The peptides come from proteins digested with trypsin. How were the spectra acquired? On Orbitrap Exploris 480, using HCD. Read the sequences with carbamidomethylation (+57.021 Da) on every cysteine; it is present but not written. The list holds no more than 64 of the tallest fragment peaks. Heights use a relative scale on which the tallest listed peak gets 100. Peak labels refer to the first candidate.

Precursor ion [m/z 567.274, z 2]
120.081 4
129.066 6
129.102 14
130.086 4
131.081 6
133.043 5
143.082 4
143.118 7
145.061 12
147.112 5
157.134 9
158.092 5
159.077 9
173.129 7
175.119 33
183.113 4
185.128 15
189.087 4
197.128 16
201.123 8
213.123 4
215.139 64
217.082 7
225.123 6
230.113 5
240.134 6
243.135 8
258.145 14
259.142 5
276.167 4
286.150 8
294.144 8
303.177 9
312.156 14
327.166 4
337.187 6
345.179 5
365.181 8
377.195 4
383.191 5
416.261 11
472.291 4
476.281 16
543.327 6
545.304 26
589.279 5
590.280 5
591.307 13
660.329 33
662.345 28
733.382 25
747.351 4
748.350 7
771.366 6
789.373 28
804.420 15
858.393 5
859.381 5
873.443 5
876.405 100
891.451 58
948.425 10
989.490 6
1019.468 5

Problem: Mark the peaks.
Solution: 175.119 -> y1, 303.177 -> y2, 416.261 -> y3, 545.304 -> y4, 660.329 -> y5, 789.373 -> y6, 876.405 -> y7, 989.490 -> y8, 145.061 -> b2, 258.145 -> b3, 345.179 -> b4, 158.092 -> y1-NH3, 286.150 -> y2-NH3, 771.366 -> y6-H2O, 858.393 -> y7-H2O, 859.381 -> y7-NH3, 240.134 -> b3-H2O, 327.166 -> b4-H2O

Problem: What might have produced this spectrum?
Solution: SGLSEDEIQR
Certainty: 99%

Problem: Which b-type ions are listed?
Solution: b2, b3 and b4.

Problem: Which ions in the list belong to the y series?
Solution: y1, y2, y3, y4, y5, y6, y7 and y8.

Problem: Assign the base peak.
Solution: That peak, m/z 876.405, is y7: the last 7 residues (SEDEIQR), charge 1+.

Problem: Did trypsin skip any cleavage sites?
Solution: It has none.